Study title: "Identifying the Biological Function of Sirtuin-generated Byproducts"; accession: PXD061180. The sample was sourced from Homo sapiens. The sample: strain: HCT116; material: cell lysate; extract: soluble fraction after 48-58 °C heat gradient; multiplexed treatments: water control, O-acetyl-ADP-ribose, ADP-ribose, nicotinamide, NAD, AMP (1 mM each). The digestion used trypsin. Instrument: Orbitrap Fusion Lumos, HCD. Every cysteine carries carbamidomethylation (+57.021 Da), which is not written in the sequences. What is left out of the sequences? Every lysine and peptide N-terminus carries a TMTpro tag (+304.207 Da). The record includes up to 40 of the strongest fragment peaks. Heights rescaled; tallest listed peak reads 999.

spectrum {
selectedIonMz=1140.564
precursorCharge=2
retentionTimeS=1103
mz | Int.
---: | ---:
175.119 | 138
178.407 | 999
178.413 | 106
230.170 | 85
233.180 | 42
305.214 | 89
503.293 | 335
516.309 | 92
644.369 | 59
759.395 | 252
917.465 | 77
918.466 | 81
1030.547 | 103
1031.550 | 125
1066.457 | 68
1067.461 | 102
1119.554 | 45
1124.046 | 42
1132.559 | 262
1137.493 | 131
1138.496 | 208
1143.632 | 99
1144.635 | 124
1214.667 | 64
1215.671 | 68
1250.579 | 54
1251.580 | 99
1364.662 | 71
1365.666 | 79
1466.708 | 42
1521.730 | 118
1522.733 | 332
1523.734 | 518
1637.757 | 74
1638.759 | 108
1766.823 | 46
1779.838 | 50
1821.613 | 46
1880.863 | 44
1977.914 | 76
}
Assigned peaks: [(175.12, "y1"), (503.29, "y4"), (1066.46, "y9"), (1137.49, "y10"), (1250.58, "y11"), (1521.73, "y14"), (516.31, "b2"), (644.37, "b3"), (759.40, "b4"), (917.47, "b6"), (1030.55, "b7"), (1143.63, "b8"), (1214.67, "b9"), (305.21, "whole tag"), (918.47, "b6 M+1"), (1031.55, "b7 M+1"), (1144.64, "b8 M+1"), (1215.67, "b9 M+1")]
Plausible peptides:
1. PNQDGTLIASCSNDQTVR - near certain
Chemical formula: C86[13C]7H155N27[15N]2O35S
Calculated monoisotopic mass: 2279.1137 Da
Backbone bonds with an ion: 9 of 17
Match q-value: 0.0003
Protein's organism: Homo sapiens
Observed mass: 2279.113 Da